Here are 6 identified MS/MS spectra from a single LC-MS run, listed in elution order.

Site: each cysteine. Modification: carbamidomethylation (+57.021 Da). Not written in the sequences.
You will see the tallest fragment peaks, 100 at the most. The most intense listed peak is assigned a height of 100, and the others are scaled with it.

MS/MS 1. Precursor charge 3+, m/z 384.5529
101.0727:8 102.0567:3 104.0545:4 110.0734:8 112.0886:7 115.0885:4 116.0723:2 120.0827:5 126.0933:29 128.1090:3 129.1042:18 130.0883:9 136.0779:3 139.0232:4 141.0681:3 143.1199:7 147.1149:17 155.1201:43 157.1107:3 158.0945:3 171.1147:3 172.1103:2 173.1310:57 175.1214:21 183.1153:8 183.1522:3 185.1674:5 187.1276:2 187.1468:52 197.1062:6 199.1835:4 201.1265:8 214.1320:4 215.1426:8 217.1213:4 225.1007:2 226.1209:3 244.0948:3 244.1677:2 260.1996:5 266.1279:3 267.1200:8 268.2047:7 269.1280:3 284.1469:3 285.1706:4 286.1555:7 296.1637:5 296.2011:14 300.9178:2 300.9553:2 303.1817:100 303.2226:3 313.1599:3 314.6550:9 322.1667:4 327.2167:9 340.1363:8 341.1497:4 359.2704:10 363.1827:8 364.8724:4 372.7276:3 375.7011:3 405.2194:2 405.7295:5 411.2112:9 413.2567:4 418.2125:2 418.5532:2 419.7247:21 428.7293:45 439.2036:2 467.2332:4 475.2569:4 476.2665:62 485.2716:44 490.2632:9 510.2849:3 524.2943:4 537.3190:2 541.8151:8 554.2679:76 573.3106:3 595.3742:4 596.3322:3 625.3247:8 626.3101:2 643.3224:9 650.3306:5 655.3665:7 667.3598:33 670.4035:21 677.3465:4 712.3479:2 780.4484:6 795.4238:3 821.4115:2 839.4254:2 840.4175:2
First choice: S[Dehydrated]LIGRPQDQR (90%)
Intensity explained: 42%
Backbone bonds with an ion: 7 of 9
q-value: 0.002
Peak assignments: 175.1214 y1 +R, 303.1817 y2 +Q, 418.2125 y3 +D, 643.3224 y5 +PQ, 322.1667 y5(2+), 428.7293 y7(2+) +GR, 485.2716 y8(2+) +I, 541.8151 y9(2+) +L, 183.1153 b2 +S[Dehydrated]L, 296.2011 b3 +I, 157.1107 y1-H2O, 158.0945 y1-NH3, 285.1706 y2-H2O, 286.1555 y2-NH3, 313.1599 y5-H2O(2+), 839.4254 y7-NH3, 419.7247 y7-H2O(2+), 476.2665 y8-H2O(2+), 155.1201 a2, 268.2047 a3, 327.2167 int IGR, 341.1497 int PQD, 101.0727 imm. Q, 112.0886 imm. R-NH3

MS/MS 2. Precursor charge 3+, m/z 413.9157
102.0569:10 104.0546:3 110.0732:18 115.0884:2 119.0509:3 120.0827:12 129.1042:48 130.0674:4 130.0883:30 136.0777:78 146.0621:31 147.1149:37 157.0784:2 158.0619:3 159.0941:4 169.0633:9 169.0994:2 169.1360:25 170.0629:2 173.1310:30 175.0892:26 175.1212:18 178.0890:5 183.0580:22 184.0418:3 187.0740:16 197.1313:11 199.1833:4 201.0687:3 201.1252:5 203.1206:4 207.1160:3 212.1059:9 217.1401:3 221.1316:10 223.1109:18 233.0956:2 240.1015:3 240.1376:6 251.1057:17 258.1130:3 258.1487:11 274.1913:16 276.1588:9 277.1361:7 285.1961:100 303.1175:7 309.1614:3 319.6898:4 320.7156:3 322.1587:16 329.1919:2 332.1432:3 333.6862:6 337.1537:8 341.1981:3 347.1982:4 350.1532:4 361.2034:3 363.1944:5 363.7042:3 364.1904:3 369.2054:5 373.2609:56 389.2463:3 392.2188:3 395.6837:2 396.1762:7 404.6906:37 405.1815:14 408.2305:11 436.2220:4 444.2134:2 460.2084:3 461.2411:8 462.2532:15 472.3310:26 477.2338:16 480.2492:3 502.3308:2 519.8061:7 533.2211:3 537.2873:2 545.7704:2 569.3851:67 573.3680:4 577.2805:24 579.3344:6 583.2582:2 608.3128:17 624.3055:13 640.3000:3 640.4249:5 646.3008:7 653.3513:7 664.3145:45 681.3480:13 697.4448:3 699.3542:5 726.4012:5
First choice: SLKEAHALLEK as its M+1 isotope (85%); or something unlisted (15%)
Intensity explained: 19%
Backbone bonds with an ion: 6 of 10
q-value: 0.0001
Peak assignments: 147.1149 y1 +K, 276.1588 y2 +E, 389.2463 y3 +L, 502.3308 y4 +L, 573.3680 y5 +A, 519.8061 y9(2+), 201.1252 b2 +SL, 333.6862 b6(2+), 369.2054 b7(2+) +A, 129.1042 y1-H2O, 130.0883 y1-NH3, 258.1487 y2-H2O, 130.0674 y2-NH3(2+), 173.1310 a2, 102.0569 imm. E, 110.0732 imm. H

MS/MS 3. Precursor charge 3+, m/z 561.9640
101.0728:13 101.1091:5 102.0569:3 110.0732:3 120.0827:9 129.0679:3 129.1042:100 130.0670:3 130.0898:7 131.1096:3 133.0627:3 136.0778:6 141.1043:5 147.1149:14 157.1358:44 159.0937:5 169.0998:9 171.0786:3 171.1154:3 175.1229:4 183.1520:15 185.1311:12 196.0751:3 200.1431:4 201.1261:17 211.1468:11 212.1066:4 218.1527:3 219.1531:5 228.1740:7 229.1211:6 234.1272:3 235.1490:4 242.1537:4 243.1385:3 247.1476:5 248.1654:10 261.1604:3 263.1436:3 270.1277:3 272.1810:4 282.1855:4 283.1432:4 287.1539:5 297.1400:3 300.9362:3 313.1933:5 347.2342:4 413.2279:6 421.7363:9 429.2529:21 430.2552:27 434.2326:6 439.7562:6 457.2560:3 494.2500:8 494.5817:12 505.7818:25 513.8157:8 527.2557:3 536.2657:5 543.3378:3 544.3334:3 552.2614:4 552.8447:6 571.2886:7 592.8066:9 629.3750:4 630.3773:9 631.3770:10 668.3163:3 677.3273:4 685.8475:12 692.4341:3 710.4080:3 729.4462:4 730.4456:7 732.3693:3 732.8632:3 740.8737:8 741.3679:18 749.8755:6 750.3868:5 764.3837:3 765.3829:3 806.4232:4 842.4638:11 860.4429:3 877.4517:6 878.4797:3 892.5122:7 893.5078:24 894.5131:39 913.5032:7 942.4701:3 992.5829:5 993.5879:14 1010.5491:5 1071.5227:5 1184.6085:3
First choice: AIQWLEENKHGETK as its M+1 isotope (99%)
Intensity explained: 38%
Backbone bonds with an ion: 10 of 13
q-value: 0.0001
Peak assignments: 147.1149 y1 +K, 248.1654 y2 +T, 434.2326 y4 +GE, 571.2886 y5 +H, 942.4701 y8 +ENK, 1071.5227 y9 +E, 536.2657 y9(2+), 1184.6085 y10 +L, 592.8066 y10(2+), 685.8475 y11(2+) +W, 749.8755 y12(2+) +Q, 806.4232 y13(2+) +I, 185.1311 b2 +AI, 313.1933 b3 +Q, 129.1042 y1-H2O, 130.0898 y1-NH3, 527.2557 y9-H2O(2+), 677.3273 y11-NH3(2+), 740.8737 y12-H2O(2+), 741.3679 y12-NH3(2+), 157.1358 a2, 101.0728 imm. Q, 101.1091 imm. K, 102.0569 imm. E, 110.0732 imm. H, 159.0937 imm. W

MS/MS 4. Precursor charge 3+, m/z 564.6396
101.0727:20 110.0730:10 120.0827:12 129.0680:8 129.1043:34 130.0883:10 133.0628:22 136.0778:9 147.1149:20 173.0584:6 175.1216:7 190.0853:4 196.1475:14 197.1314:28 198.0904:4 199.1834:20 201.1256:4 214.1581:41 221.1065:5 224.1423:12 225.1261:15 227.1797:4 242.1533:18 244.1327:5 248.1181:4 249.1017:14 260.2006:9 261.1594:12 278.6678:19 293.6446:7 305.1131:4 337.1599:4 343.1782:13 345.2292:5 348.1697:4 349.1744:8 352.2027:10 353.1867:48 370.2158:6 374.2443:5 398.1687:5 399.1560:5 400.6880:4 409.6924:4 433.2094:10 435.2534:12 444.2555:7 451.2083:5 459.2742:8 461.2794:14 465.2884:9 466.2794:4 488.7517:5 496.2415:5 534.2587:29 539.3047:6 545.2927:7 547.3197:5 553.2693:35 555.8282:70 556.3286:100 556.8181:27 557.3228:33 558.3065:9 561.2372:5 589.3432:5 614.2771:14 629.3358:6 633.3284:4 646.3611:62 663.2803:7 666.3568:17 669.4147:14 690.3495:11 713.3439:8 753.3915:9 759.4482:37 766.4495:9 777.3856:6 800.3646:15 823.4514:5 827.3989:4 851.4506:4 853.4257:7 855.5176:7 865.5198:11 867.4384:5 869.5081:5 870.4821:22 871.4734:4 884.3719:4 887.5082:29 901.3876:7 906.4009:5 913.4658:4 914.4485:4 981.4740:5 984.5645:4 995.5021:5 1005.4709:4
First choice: QSAEYKESVLPNAVR as its M+1 isotope (99%)
Intensity explained: 19%
Backbone bonds with an ion: 7 of 14
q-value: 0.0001
Peak assignments: 175.1216 y1 +R, 345.2292 y3 +AV, 459.2742 y4 +N, 556.3286 y5 +P, 278.6678 y5(2+), 669.4147 y6 +L, 855.5176 y8 +SV, 984.5645 y9 +E, 539.3047 y5-NH3, 198.0904 b2-H2O, 398.1687 b4-H2O, 399.1560 b4-NH3, 561.2372 b5-H2O, 409.6924 b7-H2O(2+), 906.4009 b8-NH3, 1005.4709 b9-NH3, 101.0727 a1, 558.3065 prec-H2O(3+), 136.0778 imm. Y

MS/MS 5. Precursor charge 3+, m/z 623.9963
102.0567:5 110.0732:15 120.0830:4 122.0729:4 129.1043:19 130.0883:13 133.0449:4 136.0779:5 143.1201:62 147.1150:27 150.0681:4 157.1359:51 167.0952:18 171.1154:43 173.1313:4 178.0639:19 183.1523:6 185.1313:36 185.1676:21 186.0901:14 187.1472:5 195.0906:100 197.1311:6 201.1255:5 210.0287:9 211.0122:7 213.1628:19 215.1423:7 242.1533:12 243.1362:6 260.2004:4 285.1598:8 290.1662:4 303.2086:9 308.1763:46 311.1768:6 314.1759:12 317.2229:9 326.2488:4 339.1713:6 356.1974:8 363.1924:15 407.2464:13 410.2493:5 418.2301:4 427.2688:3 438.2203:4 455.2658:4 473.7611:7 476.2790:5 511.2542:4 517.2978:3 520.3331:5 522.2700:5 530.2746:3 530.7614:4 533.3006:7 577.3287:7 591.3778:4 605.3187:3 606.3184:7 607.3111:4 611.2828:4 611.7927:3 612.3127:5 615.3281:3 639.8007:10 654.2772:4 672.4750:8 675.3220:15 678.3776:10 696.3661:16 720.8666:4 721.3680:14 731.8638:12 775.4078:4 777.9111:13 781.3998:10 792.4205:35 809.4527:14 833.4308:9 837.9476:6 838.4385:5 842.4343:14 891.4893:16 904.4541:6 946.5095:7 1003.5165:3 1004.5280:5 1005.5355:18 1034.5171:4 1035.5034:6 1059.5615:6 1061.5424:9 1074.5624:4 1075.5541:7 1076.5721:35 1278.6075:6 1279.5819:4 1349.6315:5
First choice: GHIVLAGCN[Deamidated]HIYSEGLK as its M+1 isotope (90%)
Intensity explained: 41%
Backbone bonds with an ion: 13 of 16
Peak assignments: 147.1150 y1 +K, 260.2004 y2 +L, 317.2229 y3 +G, 533.3006 y5 +SE, 696.3661 y6 +Y, 809.4527 y7 +I, 946.5095 y8 +H, 473.7611 y8(2+), 1061.5424 y9 +N[Deamidated], 1278.6075 y11 +GC, 639.8007 y11(2+), 1349.6315 y12 +A, 675.3220 y12(2+), 731.8638 y13(2+) +L, 781.3998 y14(2+) +V, 837.9476 y15(2+) +I, 195.0906 b2 +GH, 308.1763 b3 +I, 407.2464 b4 +V, 520.3331 b5 +L, 530.7614 b10(2+), 129.1043 y1-H2O, 130.0883 y1-NH3, 792.4205 y7-NH3, 522.2700 y9-H2O(2+), 290.1662 b3-H2O, 167.0952 a2, 242.1533 int LAG, 326.2488 int IVL, 102.0567 imm. E, 110.0732 imm. H, 133.0449 imm. C(cam), 136.0779 imm. Y

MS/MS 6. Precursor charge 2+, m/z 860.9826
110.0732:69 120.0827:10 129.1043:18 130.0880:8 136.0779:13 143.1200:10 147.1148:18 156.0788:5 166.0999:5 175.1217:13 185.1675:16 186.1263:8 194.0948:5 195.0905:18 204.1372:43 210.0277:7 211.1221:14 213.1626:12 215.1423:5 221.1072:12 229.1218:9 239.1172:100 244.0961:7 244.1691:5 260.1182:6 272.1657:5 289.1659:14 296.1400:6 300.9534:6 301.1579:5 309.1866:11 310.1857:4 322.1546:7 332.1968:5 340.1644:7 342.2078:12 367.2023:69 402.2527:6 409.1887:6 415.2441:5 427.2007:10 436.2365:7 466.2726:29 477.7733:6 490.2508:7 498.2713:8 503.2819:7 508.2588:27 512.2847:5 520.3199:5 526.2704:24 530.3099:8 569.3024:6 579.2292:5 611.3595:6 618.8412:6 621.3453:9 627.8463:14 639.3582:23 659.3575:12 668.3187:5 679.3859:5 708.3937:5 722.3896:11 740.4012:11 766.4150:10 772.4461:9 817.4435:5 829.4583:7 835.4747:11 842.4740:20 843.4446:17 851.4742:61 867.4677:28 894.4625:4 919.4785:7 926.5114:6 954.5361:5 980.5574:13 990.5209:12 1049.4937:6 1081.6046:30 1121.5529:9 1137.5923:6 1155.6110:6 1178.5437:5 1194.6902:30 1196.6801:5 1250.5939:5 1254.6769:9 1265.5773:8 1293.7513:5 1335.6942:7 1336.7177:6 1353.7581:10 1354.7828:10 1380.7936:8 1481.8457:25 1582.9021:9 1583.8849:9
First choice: HTTSVLTITSNVVYGK as its M+1 isotope (99%)
Intensity explained: 70%
Backbone bonds with an ion: 15 of 15
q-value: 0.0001
Peak assignments: 147.1148 y1 +K, 204.1372 y2 +G, 367.2023 y3 +Y, 466.2726 y4 +V, 679.3859 y6 +NV, 766.4150 y7 +S, 867.4677 y8 +T, 980.5574 y9 +I, 1081.6046 y10 +T, 1194.6902 y11 +L, 1293.7513 y12 +V, 1380.7936 y13 +S, 1481.8457 y14 +T, 1582.9021 y15 +T, 239.1172 b2 +HT, 340.1644 b3 +T, 427.2007 b4 +S, 526.2704 b5 +V, 639.3582 b6 +L, 740.4012 b7 +T, 954.5361 b9 +IT, 477.7733 b9(2+), 1155.6110 b11 +SN, 1254.6769 b12 +V, 627.8463 b12(2+), 1353.7581 b13 +V, 129.1043 y1-H2O, 130.0880 y1-NH3, 186.1263 y2-H2O, 221.1072 b2-H2O, 322.1546 b3-H2O, 409.1887 b4-H2O, 508.2588 b5-H2O, 621.3453 b6-H2O, 722.3896 b7-H2O, 835.4747 b8-H2O, 512.2847 b10-H2O(2+), 1137.5923 b11-H2O, 569.3024 b11-H2O(2+), 618.8412 b12-H2O(2+), 1336.7177 b13-NH3, 211.1221 a2, 498.2713 a5, 611.3595 a6, 851.4742 prec-H2O(2+), 185.1675 int VL-CO, 213.1626 int VL, 215.1423 int LT, 110.0732 imm. H, 136.0779 imm. Y

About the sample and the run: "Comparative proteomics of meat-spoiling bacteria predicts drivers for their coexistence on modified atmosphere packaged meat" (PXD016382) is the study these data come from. Sample conditions: material: bacterial cells; medium: meat simulation medium; time: exponential growth phase. The digest was prepared with trypsin. Fragmentation was carried out by HCD, with Q Exactive HF-X as the instrument.